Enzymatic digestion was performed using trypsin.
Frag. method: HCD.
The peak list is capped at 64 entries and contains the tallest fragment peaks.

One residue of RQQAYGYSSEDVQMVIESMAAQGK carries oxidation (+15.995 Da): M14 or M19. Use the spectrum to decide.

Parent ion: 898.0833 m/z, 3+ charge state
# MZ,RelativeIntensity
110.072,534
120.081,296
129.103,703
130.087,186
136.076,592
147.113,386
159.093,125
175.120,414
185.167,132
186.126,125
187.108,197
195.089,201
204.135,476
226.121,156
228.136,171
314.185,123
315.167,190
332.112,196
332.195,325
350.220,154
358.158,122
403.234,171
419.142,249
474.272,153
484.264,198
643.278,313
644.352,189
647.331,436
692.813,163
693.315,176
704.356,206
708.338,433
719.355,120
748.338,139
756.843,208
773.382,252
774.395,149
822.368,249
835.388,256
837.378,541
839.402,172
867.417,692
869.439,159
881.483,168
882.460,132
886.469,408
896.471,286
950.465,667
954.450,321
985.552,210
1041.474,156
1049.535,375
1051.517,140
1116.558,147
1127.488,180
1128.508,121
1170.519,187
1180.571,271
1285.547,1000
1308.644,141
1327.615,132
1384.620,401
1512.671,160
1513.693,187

M19 bears the modification, and the peptide is RQQAYGYSSEDVQMVIESM(+15.99)AAQGK. There is a fit between y7 at 708.338, y8 at 837.378 and y9 at 950.465 and M19, and none between y7 at 708.338, y8 at 837.378 and y9 at 950.465 and M14.

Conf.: high, 99%
Assignments:
1285.547,b11
129.103,y1-H2O
867.417,b7
950.465,y9
136.076,immonium Y
837.378,y8
204.135,y2
647.331,b5
708.338,y7
886.469,y9-CH4SO
1384.620,b12
147.113,y1
1049.535,y10
332.195,y3
954.450,b8
643.278,b11 2+
1180.571,y11
773.382,y8-CH4SO
419.142,int(SSED)
822.368,b14 2+
756.843,b13 2+
704.356,b6
484.264,b4
187.108,y2-NH3
332.112,int(SED)
315.167,y3-NH3
1170.519,b10
130.087,y1-NH3
693.315,b12 2+ isotope
403.234,y4
228.136,int(VQ)
692.813,b12 2+
1512.671,b13
1041.474,b9
474.272,y5
1308.644,y12
748.338,b13-NH3 2+
186.126,y2-H2O
314.185,y3-H2O